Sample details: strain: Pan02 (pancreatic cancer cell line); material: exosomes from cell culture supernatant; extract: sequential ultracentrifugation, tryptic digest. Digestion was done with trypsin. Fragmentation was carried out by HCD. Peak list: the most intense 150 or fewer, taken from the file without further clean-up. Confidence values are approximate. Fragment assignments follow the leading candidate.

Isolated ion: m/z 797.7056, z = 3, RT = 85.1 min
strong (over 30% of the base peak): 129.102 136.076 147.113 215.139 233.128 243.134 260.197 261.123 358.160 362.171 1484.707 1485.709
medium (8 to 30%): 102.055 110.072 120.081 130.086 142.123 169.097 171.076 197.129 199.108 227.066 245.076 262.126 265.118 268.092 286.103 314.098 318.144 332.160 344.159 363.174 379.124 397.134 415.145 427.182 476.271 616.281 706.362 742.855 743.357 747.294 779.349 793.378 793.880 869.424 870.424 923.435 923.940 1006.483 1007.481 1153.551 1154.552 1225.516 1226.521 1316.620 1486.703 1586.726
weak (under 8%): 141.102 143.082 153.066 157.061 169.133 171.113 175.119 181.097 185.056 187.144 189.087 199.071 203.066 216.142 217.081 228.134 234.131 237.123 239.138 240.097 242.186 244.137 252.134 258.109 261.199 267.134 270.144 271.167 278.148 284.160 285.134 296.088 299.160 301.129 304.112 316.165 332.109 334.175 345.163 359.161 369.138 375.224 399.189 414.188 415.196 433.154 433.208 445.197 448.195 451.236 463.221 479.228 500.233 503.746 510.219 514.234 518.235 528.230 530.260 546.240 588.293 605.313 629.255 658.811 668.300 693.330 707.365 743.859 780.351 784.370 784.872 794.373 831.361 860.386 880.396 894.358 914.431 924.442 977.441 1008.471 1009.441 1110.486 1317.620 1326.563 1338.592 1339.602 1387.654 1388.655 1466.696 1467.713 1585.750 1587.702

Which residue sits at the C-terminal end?
K, that is, lysine.

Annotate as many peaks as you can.
147.11 y1 | 260.20 y2 | 375.22 y3 | 476.27 y4 | 605.31 y5 | 706.36 y6 | 869.42 y7 | 1006.48 y8 | 503.75 y8++ | 1153.55 y9 | 1316.62 y10 | 658.81 y10++ | 1387.65 y11 | 1484.71 y12 | 742.86 y12++ | 1585.75 y13 | 793.38 y13++ | 923.44 y15++ | 243.13 b2 | 358.16 b3 | 445.20 b4 | 546.24 b5 | 129.10 y1-H2O | 130.09 y1-NH3 | 242.19 y2-H2O | 1466.70 y12-H2O | 784.37 y13-H2O++ | 784.87 y13-NH3++ | 914.43 y15-H2O++ | 1008.47 y17-H2O++ | 427.18 b4-H2O | 528.23 b5-H2O | 215.14 a2 | 141.10 internal PA-CO | 169.10 internal PA | 171.08 internal ST-H2O | 171.11 internal TP-CO | 181.10 internal TP-H2O | 185.06 internal DS-H2O | 189.09 internal ST | 199.07 internal TD-H2O | 199.11 internal TP | 203.07 internal DS | 217.08 internal TD | 227.07 internal ED-H2O | 233.13 internal PY-CO | 237.12 internal YT-CO | 245.08 internal ED | 252.13 internal TPA-H2O | 261.12 internal PY | 265.12 internal YT | 270.14 internal TPA | 285.13 internal FH | 286.10 internal DST-H2O | 301.13 internal HY | 304.11 internal DST | 314.10 internal EDS-H2O | 332.11 internal EDS | 332.16 internal PAY | 344.16 internal TPY-H2O | 362.17 internal TPY | 433.15 internal EDST | 433.21 internal YTPA | 448.20 internal YFH | 463.22 internal TPYT | 479.23 internal PAYF | 530.26 internal PYTPA | 779.35 internal PAYFHY | 102.06 imm(E) | 110.07 imm(H) | 120.08 imm(F) | 136.08 imm(Y) | 216.14 a2 isotope | 234.13 internal PY-CO isotope | 244.14 b2 isotope | 261.20 y2 isotope | 262.13 internal PY isotope | 345.16 internal TPY-H2O isotope | 359.16 b3 isotope | 363.17 internal TPY isotope | 707.37 y6 isotope | 743.36 y12++ isotope | 743.86 y12++ 2nd isotope | 780.35 internal PAYFHY isotope | 793.88 y13++ isotope | 870.42 y7 isotope | 923.94 y15++ isotope | 924.44 y15++ 2nd isotope | 1007.48 y8 isotope | 1154.55 y9 isotope | 1317.62 y10 isotope | 1388.66 y11 isotope | 1485.71 y12 isotope | 1486.70 y12 2nd isotope

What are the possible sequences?
IEDSTPYTPAYFHYTETDLK, 99%